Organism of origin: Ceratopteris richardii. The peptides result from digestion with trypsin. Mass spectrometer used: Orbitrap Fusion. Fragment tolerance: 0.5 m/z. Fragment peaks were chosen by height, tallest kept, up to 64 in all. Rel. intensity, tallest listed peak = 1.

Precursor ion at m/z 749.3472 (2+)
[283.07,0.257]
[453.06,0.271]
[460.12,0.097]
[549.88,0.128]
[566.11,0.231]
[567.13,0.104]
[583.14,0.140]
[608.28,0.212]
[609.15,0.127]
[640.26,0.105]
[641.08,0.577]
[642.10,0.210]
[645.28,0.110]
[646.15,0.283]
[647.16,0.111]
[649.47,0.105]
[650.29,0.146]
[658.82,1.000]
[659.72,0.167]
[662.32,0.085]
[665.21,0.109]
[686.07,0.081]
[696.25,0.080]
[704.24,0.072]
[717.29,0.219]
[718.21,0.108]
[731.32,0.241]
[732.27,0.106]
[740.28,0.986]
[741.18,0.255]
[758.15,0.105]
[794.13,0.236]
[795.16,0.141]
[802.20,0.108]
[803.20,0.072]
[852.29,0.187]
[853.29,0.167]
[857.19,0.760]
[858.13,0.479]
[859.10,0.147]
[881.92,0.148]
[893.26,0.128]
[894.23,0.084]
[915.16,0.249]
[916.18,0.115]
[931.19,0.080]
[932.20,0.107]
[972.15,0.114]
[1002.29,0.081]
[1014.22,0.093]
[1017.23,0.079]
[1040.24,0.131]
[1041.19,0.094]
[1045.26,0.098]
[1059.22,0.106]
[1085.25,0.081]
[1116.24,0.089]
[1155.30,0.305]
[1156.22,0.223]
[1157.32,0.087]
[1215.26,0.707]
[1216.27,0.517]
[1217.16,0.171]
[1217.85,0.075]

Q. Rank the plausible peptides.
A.
- HSEQYLVDSGVTY, 99%

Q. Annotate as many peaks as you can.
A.
283.07,y2 +TY
641.08,y6
645.28,b5
758.15,b6 +L
857.19,b7 +V
972.15,b8 +D
1059.22,b9 +S
1116.24,b10 +G
1215.26,b11 +V
658.82,b12(2+) +T
642.10,y6 13C
858.13,b7 13C
1216.27,b11 13C

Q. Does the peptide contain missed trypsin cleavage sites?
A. It has none.

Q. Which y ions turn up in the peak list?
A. y2 and y6.

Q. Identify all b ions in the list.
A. b5, b6, b7, b8, b9, b10, b11 and b12.